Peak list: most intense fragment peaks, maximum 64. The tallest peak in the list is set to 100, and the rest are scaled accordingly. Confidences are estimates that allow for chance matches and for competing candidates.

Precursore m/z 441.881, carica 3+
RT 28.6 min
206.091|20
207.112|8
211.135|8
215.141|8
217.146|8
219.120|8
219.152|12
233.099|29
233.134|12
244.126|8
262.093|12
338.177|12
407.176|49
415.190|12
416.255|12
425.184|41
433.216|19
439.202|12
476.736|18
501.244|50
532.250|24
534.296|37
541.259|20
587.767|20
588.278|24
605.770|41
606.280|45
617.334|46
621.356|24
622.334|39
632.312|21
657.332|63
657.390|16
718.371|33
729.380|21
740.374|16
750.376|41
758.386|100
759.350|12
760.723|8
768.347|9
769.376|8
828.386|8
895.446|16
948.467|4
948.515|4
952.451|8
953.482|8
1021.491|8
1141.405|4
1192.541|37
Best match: IEEGHTGVYYR
ID confidence: almost certain
Could also be: n/a
Elemental formula: C59H86N16O19
Monoisotopic mass: 1322.6255 Da
Explained intensity: 37%
Bonds covered: 8 of 10
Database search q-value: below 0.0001
Peak identities:
206.091|20 <n/a>
207.112|8 <n/a>
211.135|8 <n/a>
215.141|8 <a2>
217.146|8 <n/a>
219.120|8 <n/a>
219.152|12 <n/a>
233.099|29 <n/a>
233.134|12 <n/a>
244.126|8 <n/a>
262.093|12 <n/a>
338.177|12 <y2>
407.176|49 <n/a>
415.190|12 <n/a>
416.255|12 <n/a>
425.184|41 <n/a>
433.216|19 <n/a>
439.202|12 <n/a>
476.736|18 <y8 2+>
501.244|50 <y3>
532.250|24 <y9-H2O 2+>
534.296|37 <n/a>
541.259|20 <y9 2+>
587.767|20 <n/a>
588.278|24 <n/a>
605.770|41 <y10 2+>
606.280|45 <n/a>
617.334|46 <n/a>
621.356|24 <n/a>
622.334|39 <n/a>
632.312|21 <n/a>
657.332|63 <y5>
657.390|16 <n/a>
718.371|33 <n/a>
729.380|21 <n/a>
740.374|16 <y6-H2O>
750.376|41 <n/a>
758.386|100 <y6>
759.350|12 <n/a>
760.723|8 <n/a>
768.347|9 <n/a>
769.376|8 <n/a>
828.386|8 <n/a>
895.446|16 <y7>
948.467|4 <n/a>
948.515|4 <n/a>
952.451|8 <y8>
953.482|8 <n/a>
1021.491|8 <n/a>
1141.405|4 <n/a>
1192.541|37 <y10-H2O>

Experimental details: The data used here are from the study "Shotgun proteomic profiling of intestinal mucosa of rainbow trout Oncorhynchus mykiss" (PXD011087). The biological source of the sample is Oncorhynchus mykiss. Experimental condition: material: posterior intestinal mucosa; treatment: Yersinia ruckeri biotype 2 (A7959-11) bath exposure; time: 3 days post exposure; extract: FASP tryptic digest. Cleaved with trypsin. What were the spectra measured on? TripleTOF 5600.